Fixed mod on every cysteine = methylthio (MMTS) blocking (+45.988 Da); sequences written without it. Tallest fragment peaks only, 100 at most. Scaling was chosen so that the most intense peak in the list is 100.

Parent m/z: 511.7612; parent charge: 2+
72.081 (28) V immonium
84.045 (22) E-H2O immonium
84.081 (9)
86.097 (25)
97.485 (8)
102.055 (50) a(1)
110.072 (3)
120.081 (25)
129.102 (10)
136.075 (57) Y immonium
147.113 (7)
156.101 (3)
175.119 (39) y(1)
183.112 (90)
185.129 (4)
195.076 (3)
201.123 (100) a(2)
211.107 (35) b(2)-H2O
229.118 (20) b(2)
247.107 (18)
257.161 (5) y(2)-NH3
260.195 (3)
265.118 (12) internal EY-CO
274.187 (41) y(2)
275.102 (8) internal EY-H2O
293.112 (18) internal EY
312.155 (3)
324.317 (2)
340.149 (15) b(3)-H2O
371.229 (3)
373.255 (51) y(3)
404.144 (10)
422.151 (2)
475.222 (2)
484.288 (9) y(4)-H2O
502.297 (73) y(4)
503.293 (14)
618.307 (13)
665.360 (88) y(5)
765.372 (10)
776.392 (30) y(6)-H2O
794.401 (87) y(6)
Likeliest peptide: EVEYEVVR (confident)
Theoretical neutral mass: 1021.5080 Da
Explained intensity: 75%
Backbone bonds with an ion: 6 of 7
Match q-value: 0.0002
Neutral mass: 1021.508 Da

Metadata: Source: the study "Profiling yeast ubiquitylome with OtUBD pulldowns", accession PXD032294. The biological material was derived from Saccharomyces cerevisiae. The sample: material: whole cell lysate, affinity pulldown eluate; medium: YPD; time: mid-exponential phase. enzyme=trypsin. Spectra were acquired on Q Exactive.